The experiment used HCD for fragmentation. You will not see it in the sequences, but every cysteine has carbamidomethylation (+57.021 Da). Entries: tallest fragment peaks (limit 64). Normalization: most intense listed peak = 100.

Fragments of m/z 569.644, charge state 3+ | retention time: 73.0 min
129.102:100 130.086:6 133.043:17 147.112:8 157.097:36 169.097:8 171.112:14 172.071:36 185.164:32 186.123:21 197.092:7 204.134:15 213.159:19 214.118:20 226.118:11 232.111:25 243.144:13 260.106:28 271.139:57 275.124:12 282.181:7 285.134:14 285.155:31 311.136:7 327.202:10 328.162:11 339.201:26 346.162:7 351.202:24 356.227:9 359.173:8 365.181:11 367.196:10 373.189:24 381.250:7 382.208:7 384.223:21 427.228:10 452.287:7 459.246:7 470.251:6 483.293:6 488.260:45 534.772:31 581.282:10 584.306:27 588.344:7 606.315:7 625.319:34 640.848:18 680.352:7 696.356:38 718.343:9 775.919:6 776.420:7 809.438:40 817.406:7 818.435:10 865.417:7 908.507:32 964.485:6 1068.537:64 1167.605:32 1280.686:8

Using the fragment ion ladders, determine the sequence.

The precursor sits at m/z 569.644 with charge 3+, so the neutral mass is 1705.910 Da.

From the C-terminus, the y series, with water plus one proton (19.018) as its origin:
y1 147.112: +128.094 = K
y2 204.134: +57.022 = G
y3 351.202: +147.068 = F
y4 488.260: +137.058 = H
y5 625.319: +137.059 = H
y6 696.356: +71.037 = A
y7 809.438: +113.082 = L/I
y8 908.507: +99.069 = V
y9 1068.537: +160.030 = C(+57.02)
y10 1167.605: +99.068 = V
y11 1280.686: +113.081 = L/I
End of the y ladder to MH+: 426.23 = unidentified residues

For the b series, read from the N-terminus and start from a proton (1.007):
b 157.097: +156.090 = perhaps R, or G + V (order unknown)
b 214.118: +57.021 = G
b 328.162: +114.044 = N
b 427.228: +99.066 = V

What the steps support is [156.090 Da]GNVLVCVLAHHFGK; they leave the rest open. Mass does not tell L from I, so L stands for either.

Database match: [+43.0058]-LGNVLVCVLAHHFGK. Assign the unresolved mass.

156.090 = [+43.0058]-L (calculated 156.090)
The whole peptide comes to 1705.909 Da, against 1705.910 measured.

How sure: very strong
Labelled peaks:
mz,ion
129.102,a1
130.086,y1-NH3
133.043,imm C(cam)
147.112,y1
157.097,b1
172.071,int. GN
185.164,int. VL-CO
186.123,a2
204.134,y2
213.159,int. VL
214.118,b2
232.111,int. VC-CO
260.106,int. VC
271.139,int. GNV
275.124,int. HH
285.134,int. HF
311.136,b3-NH3
327.202,int. NVL
328.162,b3
346.162,int. AHH
351.202,y3
359.173,int. VCV
373.189,int. LVC
384.223,int. GNVL
427.228,b4
459.246,int. LAHH
470.251,y4-H2O
488.260,y4
534.772,y9^2
584.306,y10^2
625.319,y5
640.848,y11^2
696.356,y6
775.919,y14^2
776.420,y14^2 isotope
809.438,y7
908.507,y8
1068.537,y9
1167.605,y10
1280.686,y11